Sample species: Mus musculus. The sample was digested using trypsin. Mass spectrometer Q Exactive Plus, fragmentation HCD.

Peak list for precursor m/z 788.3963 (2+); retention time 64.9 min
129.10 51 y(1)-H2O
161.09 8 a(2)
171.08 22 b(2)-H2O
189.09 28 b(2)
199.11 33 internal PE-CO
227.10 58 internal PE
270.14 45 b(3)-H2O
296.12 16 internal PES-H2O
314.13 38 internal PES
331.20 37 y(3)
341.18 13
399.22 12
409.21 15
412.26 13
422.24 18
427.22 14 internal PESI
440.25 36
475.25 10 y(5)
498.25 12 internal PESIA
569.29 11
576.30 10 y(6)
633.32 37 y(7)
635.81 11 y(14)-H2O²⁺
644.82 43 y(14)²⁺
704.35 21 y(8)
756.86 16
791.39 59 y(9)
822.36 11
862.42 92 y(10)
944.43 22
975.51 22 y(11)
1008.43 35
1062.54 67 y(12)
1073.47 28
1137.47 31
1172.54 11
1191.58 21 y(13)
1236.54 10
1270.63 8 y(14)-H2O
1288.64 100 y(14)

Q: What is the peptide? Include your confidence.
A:
1. TSVPESIASAGTGSPSK (prob. 99%)

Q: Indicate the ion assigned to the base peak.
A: The peak at m/z 1288.64 belongs to y(14), i.e. the last 14 residues (PESIASAGTGSPSK), charge 1+.